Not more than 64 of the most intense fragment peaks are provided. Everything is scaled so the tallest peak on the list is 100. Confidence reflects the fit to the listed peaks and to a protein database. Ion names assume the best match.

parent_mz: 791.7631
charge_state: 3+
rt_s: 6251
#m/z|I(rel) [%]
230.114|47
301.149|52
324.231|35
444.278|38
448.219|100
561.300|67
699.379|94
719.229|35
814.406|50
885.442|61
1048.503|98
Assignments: 699.38 y7; 814.41 y8; 885.44 y9; 1048.50 y10; 230.11 b2; 301.15 b3; 448.22 b4; 561.30 b5
Rank 1: (+57.02)-TAAFLLPILSQIYADGPGEALR
P(correct): 40%

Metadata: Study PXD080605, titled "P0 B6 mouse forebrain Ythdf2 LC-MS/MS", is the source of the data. Sample species: Mus musculus. Sample conditions: strain: C57BL/6; material: forebrain; time: postnatal day 0; genotype: wild type; treatment: Ythdf2 antibody pull-down; extract: co-immunoprecipitation, in-gel digest. Proteins were cut into peptides with trypsin. The peptide ions were fragmented by HCD; the mass spectrometer was Q Exactive Plus.